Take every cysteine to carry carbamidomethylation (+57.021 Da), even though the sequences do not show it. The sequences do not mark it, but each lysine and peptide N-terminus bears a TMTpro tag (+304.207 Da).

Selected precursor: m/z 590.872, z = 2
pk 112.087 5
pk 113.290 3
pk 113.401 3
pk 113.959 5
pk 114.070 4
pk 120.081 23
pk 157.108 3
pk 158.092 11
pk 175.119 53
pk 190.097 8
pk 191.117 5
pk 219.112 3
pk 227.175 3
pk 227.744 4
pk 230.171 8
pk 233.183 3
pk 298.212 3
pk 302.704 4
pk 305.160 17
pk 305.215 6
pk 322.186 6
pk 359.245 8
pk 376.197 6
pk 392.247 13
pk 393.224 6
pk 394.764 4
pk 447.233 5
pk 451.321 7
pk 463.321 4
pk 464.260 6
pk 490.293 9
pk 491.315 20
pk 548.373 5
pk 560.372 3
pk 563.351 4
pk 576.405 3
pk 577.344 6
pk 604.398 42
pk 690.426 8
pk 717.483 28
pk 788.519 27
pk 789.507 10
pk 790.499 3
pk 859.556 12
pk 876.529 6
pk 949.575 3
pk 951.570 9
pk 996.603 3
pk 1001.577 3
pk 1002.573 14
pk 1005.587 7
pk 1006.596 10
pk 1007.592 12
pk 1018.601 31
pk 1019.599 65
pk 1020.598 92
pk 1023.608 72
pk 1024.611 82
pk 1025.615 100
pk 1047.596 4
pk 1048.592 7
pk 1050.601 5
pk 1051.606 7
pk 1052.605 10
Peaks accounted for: immonium R-NH3 at 112.087 | immonium F at 120.081 | y(1)-H2O at 157.108 | y(1)-NH3 at 158.092 | y(1) at 175.119 | internal LLA at 298.212 | y(2)-NH3 at 305.160 | intact tag at 305.215 | y(2) at 322.186 | y(3)-NH3 at 376.197 | b(1) at 392.247 | y(3) at 393.224 | y(4)-NH3 at 447.233 | a(2) at 463.321 | y(4) at 464.260 | b(2) at 491.315 | a(3) at 576.405 | y(5) at 577.344 | b(3) at 604.398 | y(6) at 690.426 | b(4) at 717.483 | b(5) at 788.519 | y(7) at 789.507 | b(6) at 859.556
Match: SVLLAAFR
Certainty: 99%
Modifications: only the fixed ones
Cleavages seen: 7 of 7
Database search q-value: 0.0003
Organism: Homo sapiens

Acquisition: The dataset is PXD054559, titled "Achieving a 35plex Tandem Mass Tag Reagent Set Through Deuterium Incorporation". The biological source of the sample is Homo sapiens. Sample details: material: cells. For digestion, trypsin was used. The technique used to fragment the peptides was HCD.